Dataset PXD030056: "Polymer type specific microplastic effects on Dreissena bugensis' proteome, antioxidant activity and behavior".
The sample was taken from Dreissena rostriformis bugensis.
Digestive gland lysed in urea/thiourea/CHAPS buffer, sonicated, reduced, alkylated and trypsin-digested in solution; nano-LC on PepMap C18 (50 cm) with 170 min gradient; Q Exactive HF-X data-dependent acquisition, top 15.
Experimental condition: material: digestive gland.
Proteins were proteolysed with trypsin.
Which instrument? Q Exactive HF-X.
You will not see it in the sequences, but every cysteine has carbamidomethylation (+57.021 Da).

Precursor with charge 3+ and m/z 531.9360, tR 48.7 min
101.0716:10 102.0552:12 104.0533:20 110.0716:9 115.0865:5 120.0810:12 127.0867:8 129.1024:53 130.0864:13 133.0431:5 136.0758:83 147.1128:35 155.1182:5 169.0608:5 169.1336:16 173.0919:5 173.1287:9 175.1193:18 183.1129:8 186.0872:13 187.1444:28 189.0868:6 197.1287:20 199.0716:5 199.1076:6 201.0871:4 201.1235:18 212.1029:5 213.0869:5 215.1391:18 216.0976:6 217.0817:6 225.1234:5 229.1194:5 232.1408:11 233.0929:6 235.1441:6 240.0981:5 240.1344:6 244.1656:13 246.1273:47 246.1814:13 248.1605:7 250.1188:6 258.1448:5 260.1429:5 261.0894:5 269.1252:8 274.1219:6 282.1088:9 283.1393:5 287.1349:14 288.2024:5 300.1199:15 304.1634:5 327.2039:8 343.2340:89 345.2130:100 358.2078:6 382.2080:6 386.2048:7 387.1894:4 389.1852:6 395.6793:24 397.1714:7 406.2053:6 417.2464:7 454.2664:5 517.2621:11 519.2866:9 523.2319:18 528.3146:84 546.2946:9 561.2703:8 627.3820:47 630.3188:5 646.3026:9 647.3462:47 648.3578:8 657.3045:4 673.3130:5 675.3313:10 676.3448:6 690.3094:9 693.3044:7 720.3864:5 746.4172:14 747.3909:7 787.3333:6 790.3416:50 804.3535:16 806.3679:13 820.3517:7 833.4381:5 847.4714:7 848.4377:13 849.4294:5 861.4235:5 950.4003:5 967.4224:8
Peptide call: MKETAENYVGQPVK (very high, 99%)
Chemical formula: C69H112N18O23S
Monoisotopic mass: 1592.7868 Da
Share of listed intensity explained: 38%
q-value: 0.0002
Protein match: Uncharacterized protein (DPMN_167084, A0A9D4EY43)
Labelled peaks: imm(Q) 101.0716, imm(E) 102.0552, imm(M) 104.0533, y_1-18 129.1024, y_1-17 130.0864, imm(Y) 136.0758, y_1 147.1128, y_2 246.1814, b_2 260.1429, internal GQP 283.1393, y_3 343.2340, internal VGQP 382.2080, b_3 389.1852, y_4-17 454.2664, y_5 528.3146, b_5 561.2703, y_6 627.3820, b_6 690.3094, b_7-17 787.3333, b_7 804.3535, b_8-17 950.4003, b_8 967.4224